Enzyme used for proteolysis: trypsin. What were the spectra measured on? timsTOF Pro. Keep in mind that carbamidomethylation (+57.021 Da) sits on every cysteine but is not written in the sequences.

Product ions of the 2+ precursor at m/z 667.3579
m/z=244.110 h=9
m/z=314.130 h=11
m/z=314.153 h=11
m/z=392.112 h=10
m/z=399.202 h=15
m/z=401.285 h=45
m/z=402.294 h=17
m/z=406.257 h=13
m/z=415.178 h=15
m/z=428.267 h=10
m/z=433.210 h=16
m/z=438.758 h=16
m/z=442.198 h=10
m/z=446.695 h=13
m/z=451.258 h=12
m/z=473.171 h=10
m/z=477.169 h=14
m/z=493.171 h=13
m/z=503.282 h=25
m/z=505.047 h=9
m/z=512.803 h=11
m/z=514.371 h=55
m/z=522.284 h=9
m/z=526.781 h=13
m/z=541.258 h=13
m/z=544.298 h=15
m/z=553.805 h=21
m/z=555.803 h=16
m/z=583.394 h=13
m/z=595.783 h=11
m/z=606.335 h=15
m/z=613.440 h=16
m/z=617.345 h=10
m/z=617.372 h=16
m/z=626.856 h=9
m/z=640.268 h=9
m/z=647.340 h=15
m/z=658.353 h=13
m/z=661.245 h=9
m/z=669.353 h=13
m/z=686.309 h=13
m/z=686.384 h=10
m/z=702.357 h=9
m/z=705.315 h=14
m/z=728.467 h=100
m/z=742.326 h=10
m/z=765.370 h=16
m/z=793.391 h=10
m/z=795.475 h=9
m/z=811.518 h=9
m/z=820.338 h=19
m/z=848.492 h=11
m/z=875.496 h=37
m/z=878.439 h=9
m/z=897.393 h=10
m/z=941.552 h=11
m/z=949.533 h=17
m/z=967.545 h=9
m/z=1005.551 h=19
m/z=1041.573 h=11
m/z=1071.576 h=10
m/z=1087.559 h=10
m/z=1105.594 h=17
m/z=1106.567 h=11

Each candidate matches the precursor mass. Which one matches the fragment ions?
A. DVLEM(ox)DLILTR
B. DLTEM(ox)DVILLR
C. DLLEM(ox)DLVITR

(B)
How many b and y ions match? 0 for A, 7 for B and 1 for C.

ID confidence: 0.99
Peak assignments: 401.29 (y3) | 514.37 (y4) | 613.44 (y5) | 728.47 (y6) | 875.50 (y7) | 1105.59 (y9) | 820.34 (b7) | 544.30 (y9-H2O(2+)) | 658.35 (p-H2O(2+)) | 392.11 (int EM(ox)D)